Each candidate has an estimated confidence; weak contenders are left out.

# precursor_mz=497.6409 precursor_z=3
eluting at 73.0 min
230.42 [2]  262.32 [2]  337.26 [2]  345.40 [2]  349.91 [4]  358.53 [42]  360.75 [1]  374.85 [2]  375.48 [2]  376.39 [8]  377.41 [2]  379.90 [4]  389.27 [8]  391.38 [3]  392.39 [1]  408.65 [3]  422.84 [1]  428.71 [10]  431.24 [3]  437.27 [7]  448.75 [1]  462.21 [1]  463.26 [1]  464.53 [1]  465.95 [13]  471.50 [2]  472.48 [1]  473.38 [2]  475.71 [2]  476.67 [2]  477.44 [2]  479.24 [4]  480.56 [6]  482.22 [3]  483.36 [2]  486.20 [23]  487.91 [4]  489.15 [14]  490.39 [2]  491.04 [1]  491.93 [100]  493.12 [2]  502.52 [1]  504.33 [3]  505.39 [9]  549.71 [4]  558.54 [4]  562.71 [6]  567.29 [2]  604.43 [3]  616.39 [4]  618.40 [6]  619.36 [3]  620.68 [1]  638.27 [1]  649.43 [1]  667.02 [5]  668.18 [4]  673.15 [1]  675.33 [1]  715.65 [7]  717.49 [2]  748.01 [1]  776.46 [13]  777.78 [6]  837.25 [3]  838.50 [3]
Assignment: K(tmt)LFGTPNQK(tmt) (confidence 0.70)
Ion assignments:
491.93 → precursor-H2O+++
358.53 → y4++
486.20 → y2-H2O or b7-NH3++
776.46 → b5
376.39 → y1
504.33 → y2
377.41 → y1 13C

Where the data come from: This one is from Mus musculus. Sample conditions: strain: C2C12; material: myoblast cells; treatment: APEX-galectin-1 proximity labeling; extract: streptavidin enrichment of biotinylated proteins. The protease here was trypsin. Spectra were recorded on Orbitrap Fusion using CID fragmentation. Fragments were measured at unit resolution, so match them within 0.5 m/z.